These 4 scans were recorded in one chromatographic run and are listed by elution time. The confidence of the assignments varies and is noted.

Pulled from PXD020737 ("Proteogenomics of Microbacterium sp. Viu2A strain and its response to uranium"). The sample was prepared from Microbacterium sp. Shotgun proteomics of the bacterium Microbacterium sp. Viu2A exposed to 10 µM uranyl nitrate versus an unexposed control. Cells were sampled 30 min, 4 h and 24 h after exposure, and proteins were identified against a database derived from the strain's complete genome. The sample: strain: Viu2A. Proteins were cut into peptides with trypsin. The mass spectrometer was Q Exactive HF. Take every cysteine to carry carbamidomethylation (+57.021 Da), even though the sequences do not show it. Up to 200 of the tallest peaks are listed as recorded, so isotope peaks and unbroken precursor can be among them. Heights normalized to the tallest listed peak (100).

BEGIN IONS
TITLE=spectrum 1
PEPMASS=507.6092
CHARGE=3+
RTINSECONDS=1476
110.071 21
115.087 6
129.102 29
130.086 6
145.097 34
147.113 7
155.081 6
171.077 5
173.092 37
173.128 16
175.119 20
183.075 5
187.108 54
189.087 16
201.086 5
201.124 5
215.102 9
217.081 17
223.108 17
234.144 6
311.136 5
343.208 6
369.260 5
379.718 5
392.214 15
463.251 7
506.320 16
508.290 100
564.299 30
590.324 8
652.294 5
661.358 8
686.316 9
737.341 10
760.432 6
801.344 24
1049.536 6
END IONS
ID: no confident match

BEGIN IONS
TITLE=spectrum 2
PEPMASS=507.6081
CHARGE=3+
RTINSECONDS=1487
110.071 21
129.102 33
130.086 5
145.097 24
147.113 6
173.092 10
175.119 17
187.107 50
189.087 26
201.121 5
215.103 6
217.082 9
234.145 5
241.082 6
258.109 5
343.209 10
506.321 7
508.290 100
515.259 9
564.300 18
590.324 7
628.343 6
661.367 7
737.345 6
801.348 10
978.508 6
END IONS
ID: not identified

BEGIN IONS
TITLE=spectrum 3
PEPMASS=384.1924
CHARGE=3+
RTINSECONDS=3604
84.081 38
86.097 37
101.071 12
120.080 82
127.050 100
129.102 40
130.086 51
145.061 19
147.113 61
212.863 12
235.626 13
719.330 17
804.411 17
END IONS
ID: KTEQSSDVEK - 0.60; another sequence or form - 0.40
Assignments: 84.081 Imm-K-NH3, 101.071 Imm-Q, 129.102 y1-H2O, 130.086 y1-NH3, 147.113 y1

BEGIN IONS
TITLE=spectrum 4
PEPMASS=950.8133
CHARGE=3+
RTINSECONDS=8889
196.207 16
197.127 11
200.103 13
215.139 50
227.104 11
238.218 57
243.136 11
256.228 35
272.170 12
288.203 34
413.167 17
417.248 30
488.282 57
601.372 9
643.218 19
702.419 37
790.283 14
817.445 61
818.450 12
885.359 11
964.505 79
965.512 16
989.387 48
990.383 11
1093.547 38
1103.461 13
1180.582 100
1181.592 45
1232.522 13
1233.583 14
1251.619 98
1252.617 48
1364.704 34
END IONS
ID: none found